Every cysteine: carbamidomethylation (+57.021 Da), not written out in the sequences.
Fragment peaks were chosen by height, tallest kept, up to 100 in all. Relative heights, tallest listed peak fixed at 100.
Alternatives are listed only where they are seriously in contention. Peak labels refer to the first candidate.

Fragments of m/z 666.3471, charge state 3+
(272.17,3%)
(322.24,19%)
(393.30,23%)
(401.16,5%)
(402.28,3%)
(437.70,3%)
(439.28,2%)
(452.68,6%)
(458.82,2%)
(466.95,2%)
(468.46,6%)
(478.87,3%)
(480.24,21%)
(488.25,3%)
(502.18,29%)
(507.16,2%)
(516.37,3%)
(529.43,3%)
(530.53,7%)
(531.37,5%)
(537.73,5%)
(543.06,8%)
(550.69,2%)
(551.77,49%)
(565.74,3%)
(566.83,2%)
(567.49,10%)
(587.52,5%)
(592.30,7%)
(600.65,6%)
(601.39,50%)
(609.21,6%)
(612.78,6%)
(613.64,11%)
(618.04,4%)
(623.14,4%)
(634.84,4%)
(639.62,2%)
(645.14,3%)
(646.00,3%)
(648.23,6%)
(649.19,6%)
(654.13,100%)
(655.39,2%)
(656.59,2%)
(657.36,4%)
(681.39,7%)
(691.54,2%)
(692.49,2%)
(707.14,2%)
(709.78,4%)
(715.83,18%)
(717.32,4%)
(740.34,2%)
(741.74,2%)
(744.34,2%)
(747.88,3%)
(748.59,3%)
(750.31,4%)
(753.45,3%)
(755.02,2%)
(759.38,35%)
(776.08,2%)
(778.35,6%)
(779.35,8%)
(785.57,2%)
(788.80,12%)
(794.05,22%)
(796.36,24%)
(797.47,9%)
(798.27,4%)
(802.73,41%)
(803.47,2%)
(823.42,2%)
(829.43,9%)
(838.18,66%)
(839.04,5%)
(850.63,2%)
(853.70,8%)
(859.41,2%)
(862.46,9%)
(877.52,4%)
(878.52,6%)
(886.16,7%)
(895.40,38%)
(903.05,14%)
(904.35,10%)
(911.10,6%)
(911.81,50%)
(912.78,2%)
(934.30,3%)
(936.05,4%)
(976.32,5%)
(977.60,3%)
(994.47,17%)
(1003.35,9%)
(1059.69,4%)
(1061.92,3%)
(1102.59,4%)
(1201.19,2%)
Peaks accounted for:
322.24: y2
393.30: y3
480.24: y4
567.49: y5
796.36: y7
895.40: y8
994.47: y9
904.35: b11
1003.35: b12
502.18: b12^2+
1102.59: b13
551.77: b13^2+
601.39: b14^2+
715.83: b16^2+
759.38: b17^2+
802.73: b18^2+
838.18: b19^2+
911.81: b20^2+
778.35: y7-18
543.06: b13-18^2+
794.05: b18-18^2+
829.43: b19-18^2+
903.05: b20-18^2+
797.47: y7 isotope
Proposed peptide: AHAPAAVASGAVVVDNSSAFR, 0.99
Modified residues: none; Formula: C86H137N27O28; Calculated mass: 1996.0126 Da; Error: +3.4 ppm; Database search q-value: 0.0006; Source protein: aspartate-semialdehyde dehydrogenase (Os03g0760700, A0A0P0W3B7); Residues: 116-136; Species: Oryza sativa; Neutral mass: 1996.019 Da; Order taken from the database: A1-A11, D15-N16

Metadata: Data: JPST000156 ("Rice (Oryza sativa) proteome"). The specimen is from Oryza sativa. Shotgun proteogenomics of undifferentiated cultured rice cells to build a proteome database that maps peptides to the rice genome and finds novel gene features. Tryptic digests were analysed unfractionated or after strong cation exchange or isoelectric focusing fractionation. The proteins underwent trypsin digestion. Measured on LTQ Orbitrap. MS2 resolution: low (0.5 m/z tolerance).